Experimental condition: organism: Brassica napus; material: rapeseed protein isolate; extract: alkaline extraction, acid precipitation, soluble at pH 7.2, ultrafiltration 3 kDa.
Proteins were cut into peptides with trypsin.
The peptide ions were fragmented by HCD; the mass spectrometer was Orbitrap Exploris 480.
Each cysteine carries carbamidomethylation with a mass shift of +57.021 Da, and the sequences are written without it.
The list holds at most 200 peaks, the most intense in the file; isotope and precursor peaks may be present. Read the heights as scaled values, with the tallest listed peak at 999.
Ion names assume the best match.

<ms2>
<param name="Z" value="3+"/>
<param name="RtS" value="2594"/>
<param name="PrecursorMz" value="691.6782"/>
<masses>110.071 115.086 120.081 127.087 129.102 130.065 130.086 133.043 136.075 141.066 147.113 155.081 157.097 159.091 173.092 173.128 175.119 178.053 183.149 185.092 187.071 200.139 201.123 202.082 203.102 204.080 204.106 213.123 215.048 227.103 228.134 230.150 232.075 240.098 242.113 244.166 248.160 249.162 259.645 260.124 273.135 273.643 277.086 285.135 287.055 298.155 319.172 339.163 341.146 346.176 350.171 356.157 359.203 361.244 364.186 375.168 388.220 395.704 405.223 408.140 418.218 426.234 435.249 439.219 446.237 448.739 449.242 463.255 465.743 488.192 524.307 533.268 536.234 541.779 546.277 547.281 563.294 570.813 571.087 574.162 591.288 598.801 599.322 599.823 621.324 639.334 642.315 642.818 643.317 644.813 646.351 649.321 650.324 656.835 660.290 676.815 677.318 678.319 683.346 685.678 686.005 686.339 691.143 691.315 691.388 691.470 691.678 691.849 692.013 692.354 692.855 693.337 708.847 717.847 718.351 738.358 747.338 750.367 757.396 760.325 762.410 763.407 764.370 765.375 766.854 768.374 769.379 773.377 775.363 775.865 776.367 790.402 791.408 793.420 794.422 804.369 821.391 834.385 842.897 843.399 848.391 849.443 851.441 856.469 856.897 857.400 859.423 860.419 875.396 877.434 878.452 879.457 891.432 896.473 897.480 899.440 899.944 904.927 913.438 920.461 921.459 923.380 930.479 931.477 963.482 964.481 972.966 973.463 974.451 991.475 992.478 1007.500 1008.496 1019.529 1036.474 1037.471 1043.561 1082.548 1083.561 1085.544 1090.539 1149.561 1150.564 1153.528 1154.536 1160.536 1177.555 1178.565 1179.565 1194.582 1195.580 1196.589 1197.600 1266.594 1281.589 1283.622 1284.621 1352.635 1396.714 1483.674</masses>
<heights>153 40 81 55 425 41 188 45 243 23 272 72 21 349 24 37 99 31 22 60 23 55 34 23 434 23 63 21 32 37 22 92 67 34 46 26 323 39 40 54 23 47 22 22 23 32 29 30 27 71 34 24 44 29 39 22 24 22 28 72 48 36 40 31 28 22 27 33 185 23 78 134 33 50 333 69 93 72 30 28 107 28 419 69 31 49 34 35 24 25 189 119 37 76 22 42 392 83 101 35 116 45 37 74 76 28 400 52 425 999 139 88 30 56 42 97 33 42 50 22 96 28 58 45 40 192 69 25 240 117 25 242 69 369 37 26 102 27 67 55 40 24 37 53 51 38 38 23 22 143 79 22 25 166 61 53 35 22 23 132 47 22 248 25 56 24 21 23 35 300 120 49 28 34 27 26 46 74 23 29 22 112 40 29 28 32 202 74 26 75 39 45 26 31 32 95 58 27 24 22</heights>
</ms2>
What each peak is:
| m/z | ion |
|---|---|
| 147.113 | y1+ |
| 248.160 | y2+ |
| 361.244 | y3+ |
| 524.307 | y4+ |
| 639.334 | y5+ |
| 768.374 | y6+ |
| 896.473 | y7+ |
| 448.739 | y7++ |
| 1082.548 | y8+ |
| 541.779 | y8++ |
| 1196.589 | y9+ |
| 598.801 | y9++ |
| 1283.622 | y10+ |
| 642.315 | y10++ |
| 1396.714 | y11+ |
| 418.218 | b3+ |
| 546.277 | b4+ |
| 273.643 | b4++ |
| 677.318 | b5+ |
| 339.163 | b5++ |
| 790.402 | b6+ |
| 395.704 | b6++ |
| 877.434 | b7+ |
| 439.219 | b7++ |
| 991.475 | b8+ |
| 1177.555 | b9+ |
| 717.847 | b11++ |
| 775.363 | b12++ |
| 856.897 | b13++ |
| 913.438 | b14++ |
| 129.102 | y1-H2O+ |
| 130.086 | y1-NH3+ |
| 230.150 | y2-H2O+ |
| 621.324 | y5-H2O+ |
| 750.367 | y6-H2O+ |
| 878.452 | y7-H2O+ |
| 533.268 | y8-NH3++ |
| 1266.594 | y10-NH3+ |
| 660.290 | b5-NH3+ |
| 773.377 | b6-NH3+ |
| 859.423 | b7-H2O+ |
| 974.451 | b8-NH3+ |
| 1160.536 | b9-NH3+ |
| 644.813 | b10-NH3++ |
| 708.847 | b11-H2O++ |
| 766.854 | b12-NH3++ |
| 904.927 | b14-NH3++ |
| 649.321 | a5+ |
| 762.410 | a6+ |
| 849.443 | a7+ |
| 963.482 | a8+ |
| 1149.561 | a9+ |
| 685.678 | precursor-H2O+++ |
| 686.005 | precursor-NH3+++ |
| 691.678 | precursor+++ |
| 173.128 | int IS-CO |
| 201.123 | int IS |
| 202.082 | int SN |
| 408.140 | int EDY |
| 536.234 | int KEDY |
| 120.081 | Imm-F |
| 136.075 | Imm-Y |
| 159.091 | Imm-W |
| 249.162 | y2+ iso1 |
| 547.281 | b4+ iso1 |
| 642.818 | y10++ iso1 |
| 643.317 | y10++ iso2 |
| 650.324 | a5+ iso1 |
| 678.319 | b5+ iso1 |
| 686.339 | precursor-NH3+++ iso1 |
| 692.013 | precursor+++ iso1 |
| 692.354 | precursor+++ iso2 |
| 718.351 | b11++ iso1 |
| 763.407 | a6+ iso1 |
| 769.379 | y6+ iso1 |
| 775.865 | b12++ iso1 |
| 776.367 | b12++ iso2 |
| 791.408 | b6+ iso1 |
| 857.400 | b13++ iso1 |
| 860.419 | b7-H2O+ iso1 |
| 879.457 | y7-H2O+ iso1 |
| 897.480 | y7+ iso1 |
| 964.481 | a8+ iso1 |
| 992.478 | b8+ iso1 |
| 1083.561 | y8+ iso1 |
| 1150.564 | a9+ iso1 |
| 1178.565 | b9+ iso1 |
| 1179.565 | b9+ iso2 |
| 1197.600 | y9+ iso1 |
| 1284.621 | y10+ iso1 |
Call: RFNQMISNWKEDYITK, confident
Modified residues: none | Chemical formula: C93H141N25O27S | Calculated monoisotopic mass: 2072.0149 Da | Precursor mass error: -1.0 ppm | Explained intensity: 59% | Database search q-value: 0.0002 | Neutral mass: 2072.013 Da